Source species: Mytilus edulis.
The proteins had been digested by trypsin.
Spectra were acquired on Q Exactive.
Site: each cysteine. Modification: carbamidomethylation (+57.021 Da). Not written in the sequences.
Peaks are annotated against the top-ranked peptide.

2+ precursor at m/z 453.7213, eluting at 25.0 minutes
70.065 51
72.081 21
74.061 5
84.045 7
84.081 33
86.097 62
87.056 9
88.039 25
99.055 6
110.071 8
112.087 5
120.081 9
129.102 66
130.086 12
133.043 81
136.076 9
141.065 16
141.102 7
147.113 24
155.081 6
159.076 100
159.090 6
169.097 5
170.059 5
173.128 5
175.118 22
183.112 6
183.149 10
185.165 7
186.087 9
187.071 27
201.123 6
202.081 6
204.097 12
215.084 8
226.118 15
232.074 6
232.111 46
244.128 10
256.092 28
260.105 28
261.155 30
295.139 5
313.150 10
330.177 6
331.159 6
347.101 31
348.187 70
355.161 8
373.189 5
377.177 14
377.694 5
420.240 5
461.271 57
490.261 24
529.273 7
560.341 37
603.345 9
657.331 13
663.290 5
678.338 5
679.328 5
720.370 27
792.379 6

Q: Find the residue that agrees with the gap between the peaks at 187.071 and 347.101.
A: The gap is 160.030, which matches cysteine (C) with carbamidomethylation, residue mass 160.031.

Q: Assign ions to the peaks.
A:
147.113 y1
261.155 y2
348.187 y3
461.271 y4
560.341 y5
720.370 y6
187.071 b2
347.101 b3
129.102 y1-18
130.086 y1-17
244.128 y2-17
330.177 y3-18
331.159 y3-17
88.039 a1
159.076 a2
173.128 internal IS-28
183.112 internal IS-18
201.123 internal IS
202.081 internal SN
232.074 internal AC
232.111 internal CV-28
260.105 internal CV
373.189 internal CVI
72.081 imm V
84.081 imm K-17
86.097 imm L/I
87.056 imm N
133.043 imm C(cam)

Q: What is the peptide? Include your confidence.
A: DACVISNK [high]

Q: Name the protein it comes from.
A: Transmembrane 9 superfamily member (MEDL_65422, A0A8S3V8G7), residues 163 to 170; number of other genes with the same peptide: 1.

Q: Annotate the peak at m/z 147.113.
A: What appears at m/z 147.113 is y1, namely the last residue (K), charge 1+.

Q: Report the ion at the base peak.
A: The signal at m/z 159.076 corresponds to a2, namely the first 2 residues (DA), charge 1+, minus CO.

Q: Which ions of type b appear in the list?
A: b2 and b3.